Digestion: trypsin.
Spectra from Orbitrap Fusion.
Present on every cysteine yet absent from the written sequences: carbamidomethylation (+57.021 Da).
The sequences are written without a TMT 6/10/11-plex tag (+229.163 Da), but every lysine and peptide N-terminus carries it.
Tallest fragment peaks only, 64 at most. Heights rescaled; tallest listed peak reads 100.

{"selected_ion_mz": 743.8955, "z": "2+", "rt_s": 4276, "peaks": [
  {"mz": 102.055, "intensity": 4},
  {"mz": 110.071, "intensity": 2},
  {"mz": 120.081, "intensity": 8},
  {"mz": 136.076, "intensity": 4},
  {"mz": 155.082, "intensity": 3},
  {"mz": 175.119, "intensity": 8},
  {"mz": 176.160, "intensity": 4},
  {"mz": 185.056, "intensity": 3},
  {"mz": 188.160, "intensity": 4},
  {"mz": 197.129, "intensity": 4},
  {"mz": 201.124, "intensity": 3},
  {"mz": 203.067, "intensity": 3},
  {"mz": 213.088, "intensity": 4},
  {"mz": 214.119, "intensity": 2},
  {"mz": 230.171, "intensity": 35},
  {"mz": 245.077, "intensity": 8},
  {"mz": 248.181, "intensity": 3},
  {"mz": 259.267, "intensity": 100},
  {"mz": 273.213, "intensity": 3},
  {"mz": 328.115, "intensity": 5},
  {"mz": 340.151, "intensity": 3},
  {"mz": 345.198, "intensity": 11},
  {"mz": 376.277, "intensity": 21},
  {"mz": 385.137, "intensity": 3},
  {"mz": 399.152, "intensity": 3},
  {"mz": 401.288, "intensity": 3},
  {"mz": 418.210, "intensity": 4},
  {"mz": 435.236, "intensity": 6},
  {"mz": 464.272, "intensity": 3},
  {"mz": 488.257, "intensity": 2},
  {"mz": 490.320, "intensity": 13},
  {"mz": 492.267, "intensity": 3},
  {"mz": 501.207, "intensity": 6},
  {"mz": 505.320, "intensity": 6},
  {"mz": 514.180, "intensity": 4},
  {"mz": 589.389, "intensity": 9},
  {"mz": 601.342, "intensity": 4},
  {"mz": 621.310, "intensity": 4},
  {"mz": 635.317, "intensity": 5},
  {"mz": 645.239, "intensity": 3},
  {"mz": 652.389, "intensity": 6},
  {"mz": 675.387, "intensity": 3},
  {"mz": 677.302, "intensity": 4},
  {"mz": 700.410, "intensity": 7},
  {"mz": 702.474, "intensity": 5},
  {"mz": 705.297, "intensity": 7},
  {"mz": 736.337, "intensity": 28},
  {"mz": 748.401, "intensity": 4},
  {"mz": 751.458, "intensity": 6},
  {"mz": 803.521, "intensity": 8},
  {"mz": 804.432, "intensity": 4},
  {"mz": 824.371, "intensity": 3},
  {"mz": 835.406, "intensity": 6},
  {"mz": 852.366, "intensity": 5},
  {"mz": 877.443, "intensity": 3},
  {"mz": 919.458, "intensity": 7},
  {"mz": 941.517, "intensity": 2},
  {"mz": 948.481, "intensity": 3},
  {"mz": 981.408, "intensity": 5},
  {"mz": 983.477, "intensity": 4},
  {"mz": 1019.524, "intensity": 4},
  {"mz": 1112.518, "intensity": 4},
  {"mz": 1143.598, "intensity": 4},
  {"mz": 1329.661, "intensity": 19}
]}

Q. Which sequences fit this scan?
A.
  DFEDVFEK (confident)

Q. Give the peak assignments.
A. 376.277 y1, 505.320 y2, 652.389 y3, 751.458 y4, 345.198 b1, 492.267 b2, 621.310 b3, 736.337 b4, 835.406 b5, 464.272 a2, 102.055 E immonium, 120.081 F immonium, 230.171 cleaved tag

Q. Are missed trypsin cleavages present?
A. No site was missed.

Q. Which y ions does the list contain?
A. y1, y2, y3 and y4.

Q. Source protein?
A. Glutamyl-tRNA(Gln) amidotransferase subunit A (gatA, O06491), residues 388 to 395.

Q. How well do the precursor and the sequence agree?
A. The error is +0.5 ppm, given a calculated m/z of 743.8951.